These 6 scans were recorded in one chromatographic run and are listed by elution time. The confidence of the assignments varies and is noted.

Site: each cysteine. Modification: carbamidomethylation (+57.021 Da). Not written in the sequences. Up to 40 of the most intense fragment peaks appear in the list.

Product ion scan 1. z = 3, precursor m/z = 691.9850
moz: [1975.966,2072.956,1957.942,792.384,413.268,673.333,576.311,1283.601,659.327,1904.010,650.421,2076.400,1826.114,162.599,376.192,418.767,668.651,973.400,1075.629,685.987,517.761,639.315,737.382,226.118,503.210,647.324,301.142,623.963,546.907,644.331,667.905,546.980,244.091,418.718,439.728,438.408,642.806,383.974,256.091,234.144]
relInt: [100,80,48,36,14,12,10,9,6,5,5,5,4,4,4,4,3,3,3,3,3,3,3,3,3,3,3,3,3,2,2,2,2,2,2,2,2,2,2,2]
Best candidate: ASDQTKS(ph)IENKTDSIGSGR
Probability correct: 0.90
Measured neutral mass: 2072.933 Da
Marked peaks: 256.091: b3-H2O | 376.192: y4 | 503.210: b5 | 517.761: y10^2 | 576.311: y6 | 659.327: precursor-H3PO4^3 | 673.333: y7-H2O | 685.987: precursor-H2O^3 | 737.382: y14-H3PO4^2 | 792.384: y8

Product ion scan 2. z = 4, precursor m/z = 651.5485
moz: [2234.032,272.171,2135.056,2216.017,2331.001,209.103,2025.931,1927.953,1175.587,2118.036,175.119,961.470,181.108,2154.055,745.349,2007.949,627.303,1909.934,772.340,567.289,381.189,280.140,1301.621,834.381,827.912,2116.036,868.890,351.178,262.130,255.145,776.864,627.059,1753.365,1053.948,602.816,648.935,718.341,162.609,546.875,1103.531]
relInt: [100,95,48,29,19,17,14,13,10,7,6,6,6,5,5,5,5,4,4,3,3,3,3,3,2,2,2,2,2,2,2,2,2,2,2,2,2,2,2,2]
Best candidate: HAAAVDNAVTRS(ph)PS(ph)IDSVHKDPR
Probability correct: 0.65
Competing matches: HAAAVDNAVT(ph)RS(ph)PSIDSVHKDPR (confidence 0.15); HAAAVDNAVT(ph)RSPS(ph)IDSVHKDPR (confidence 0.05)
Same sequence; the site is what is uncertain.
Measured neutral mass: 2602.165 Da
Marked peaks for the first candidate: 175.119: y1 | 181.108: a2 | 209.103: b2 | 255.145: y2-NH3 | 262.130: b3-H2O | 272.171: y2 | 280.140: b3 | 351.178: b4 | 381.189: int(HKD) | 627.059: precursor-H3PO4^4 | 776.864: b15-H3PO4^2 | 834.381: b16-H3PO4^2 | 1175.587: b12-H3PO4 | 2234.032: b21-H3PO4

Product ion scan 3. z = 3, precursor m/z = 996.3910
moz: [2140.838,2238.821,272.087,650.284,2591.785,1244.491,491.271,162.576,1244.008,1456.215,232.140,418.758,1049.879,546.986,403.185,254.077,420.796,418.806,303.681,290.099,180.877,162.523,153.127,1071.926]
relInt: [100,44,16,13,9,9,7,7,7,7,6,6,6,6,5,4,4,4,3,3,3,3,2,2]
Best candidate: DSSISSTAPMGSTES(ph)CNTTEEEDMKGR
Probability correct: 0.15
Competing matches: DSSISSTAPMGS(ph)TESCNTTEEEDMKGR (confidence 0.10); DSSISSTAPMGSTESCNTT(ph)EEEDMKGR (confidence 0.10); DSSISSTAPMGSTESCNT(ph)TEEEDMKGR (confidence 0.10)
Same sequence; the site is what is uncertain.
Measured neutral mass: 2986.151 Da
Marked peaks for the first candidate: 232.140: y2 | 272.087: b3-H2O | 290.099: b3 | 403.185: b4 | 491.271: y4 | 1244.008: y23-H3PO4^2 | 2140.838: y19-H3PO4 | 2238.821: y19

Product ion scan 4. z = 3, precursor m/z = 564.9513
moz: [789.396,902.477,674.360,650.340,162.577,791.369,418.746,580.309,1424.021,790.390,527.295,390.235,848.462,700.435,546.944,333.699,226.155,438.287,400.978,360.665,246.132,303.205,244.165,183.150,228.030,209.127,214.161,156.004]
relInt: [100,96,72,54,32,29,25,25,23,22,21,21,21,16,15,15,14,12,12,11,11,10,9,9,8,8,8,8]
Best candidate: KPSTS(ph)PLLDFHSGVK
Probability correct: 0.60
Competing matches: KPS(ph)TSPLLDFHSGVK (confidence 0.25); KPST(ph)SPLLDFHSGVK (confidence 0.10)
Same sequence; the site is what is uncertain.
Measured neutral mass: 1691.832 Da
Marked peaks for the first candidate: 209.127: b2-NH3 | 226.155: b2 | 303.205: y3 | 390.235: y4 | 527.295: y5 | 580.309: b6-H3PO4 | 674.360: y6 | 789.396: y7 | 791.369: b7 | 902.477: y8

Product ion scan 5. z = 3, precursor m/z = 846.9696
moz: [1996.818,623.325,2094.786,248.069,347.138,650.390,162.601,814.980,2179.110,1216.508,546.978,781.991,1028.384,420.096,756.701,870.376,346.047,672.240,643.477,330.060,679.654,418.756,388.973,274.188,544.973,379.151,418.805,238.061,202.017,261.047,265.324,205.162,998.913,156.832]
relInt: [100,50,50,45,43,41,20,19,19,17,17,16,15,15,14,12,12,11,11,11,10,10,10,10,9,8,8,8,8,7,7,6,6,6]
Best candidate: ACTHSDS(ph)TEGVGQVSHTMEVS(ph)C
Probability correct: 0.35
Competing matches: ACTHSDST(ph)EGVGQVSHTMEVS(ph)C (confidence 0.20)
Same sequence; the site is what is uncertain.
Measured neutral mass: 2537.887 Da
Marked peaks for the first candidate: 248.069: y2-H3PO4 | 346.047: y2 | 347.138: y3-H3PO4 | 672.240: b6 | 998.913: b19-H3PO4^2 | 1028.384: b10-H3PO4 | 1216.508: y11-H3PO4 | 1996.818: b19-H3PO4 | 2094.786: b19

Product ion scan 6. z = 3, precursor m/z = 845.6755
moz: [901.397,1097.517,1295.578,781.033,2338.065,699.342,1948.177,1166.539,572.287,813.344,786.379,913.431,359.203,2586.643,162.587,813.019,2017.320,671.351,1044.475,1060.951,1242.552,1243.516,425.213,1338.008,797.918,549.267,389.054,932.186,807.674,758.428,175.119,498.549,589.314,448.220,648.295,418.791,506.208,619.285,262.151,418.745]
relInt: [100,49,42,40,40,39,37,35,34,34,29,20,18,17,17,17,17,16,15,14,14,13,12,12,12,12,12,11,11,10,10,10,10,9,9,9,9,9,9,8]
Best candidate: RKS(ph)IDDSEMES(ph)PVDDVFYSR
Probability correct: 0.50
Competing matches: RKSIDDS(ph)EMES(ph)PVDDVFYSR (confidence 0.45)
Same sequence; the site is what is uncertain.
Measured neutral mass: 2534.005 Da
Marked peaks for the first candidate: 175.119: y1 | 262.151: y2 | 425.213: y3 | 506.208: b8^2 | 549.267: y9^2 | 572.287: y4 | 648.295: y11-H3PO4^2 | 671.351: y5 | 786.379: y6 | 813.019: precursor-H3PO4^3 | 901.397: y7 | 913.431: b8-H3PO4 | 1044.475: b9-H3PO4 | 1097.517: y9 | 1166.539: y10-H3PO4 | 1295.578: y11-H3PO4

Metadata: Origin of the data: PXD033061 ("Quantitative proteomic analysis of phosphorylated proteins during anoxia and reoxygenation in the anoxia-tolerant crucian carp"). Taxon: Carassius carassius. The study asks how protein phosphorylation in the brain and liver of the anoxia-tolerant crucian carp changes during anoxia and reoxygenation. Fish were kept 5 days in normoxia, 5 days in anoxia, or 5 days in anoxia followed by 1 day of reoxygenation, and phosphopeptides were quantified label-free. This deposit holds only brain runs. The sample: material: brain; extract: phosphopeptides (TiO2 enrichment). The proteins had been digested by trypsin. Spectra from Q Exactive.